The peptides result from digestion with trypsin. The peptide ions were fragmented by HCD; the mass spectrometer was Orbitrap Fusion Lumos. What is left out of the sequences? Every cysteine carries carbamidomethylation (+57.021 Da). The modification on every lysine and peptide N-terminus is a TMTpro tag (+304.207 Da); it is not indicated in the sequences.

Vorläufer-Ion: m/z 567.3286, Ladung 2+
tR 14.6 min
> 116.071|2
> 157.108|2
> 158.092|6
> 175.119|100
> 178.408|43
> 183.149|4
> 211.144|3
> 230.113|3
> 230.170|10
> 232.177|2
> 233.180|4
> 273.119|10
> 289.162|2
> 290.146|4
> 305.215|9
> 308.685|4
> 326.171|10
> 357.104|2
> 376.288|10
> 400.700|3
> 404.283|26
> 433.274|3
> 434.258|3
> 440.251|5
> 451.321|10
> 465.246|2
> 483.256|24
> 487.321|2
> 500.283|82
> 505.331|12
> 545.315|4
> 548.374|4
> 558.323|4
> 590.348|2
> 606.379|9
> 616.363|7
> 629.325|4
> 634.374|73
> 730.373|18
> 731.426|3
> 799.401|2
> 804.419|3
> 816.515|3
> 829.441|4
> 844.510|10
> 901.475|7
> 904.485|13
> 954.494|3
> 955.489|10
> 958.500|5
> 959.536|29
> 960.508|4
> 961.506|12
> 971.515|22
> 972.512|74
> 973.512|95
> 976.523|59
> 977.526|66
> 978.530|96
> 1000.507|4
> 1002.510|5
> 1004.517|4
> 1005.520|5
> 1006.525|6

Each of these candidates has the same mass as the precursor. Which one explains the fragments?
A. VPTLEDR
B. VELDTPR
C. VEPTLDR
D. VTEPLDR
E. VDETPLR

D
Tally of matched b and y ions: 6 for A, 4 for B, 7 for C, 11 for D and 4 for E.

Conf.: secure
What each peak is: y1-H2O (157.108), y1-NH3 (158.092), y1 (175.119), int. PL-CO (183.149), int. PL (211.144), y2-NH3 (273.119), y2 (290.146), cleaved tag (305.215), int. PLD (326.171), a1 (376.288), b1 (404.283), y4-NH3 (483.256), b2-H2O (487.321), y4 (500.283), b2 (505.331), parent-H2O^2+ (558.323), a3 (606.379), b3-H2O (616.363), y5 (629.325), b3 (634.374), y6 (730.373), b4 (731.426), a5 (816.515), b5 (844.510), b6 (959.536)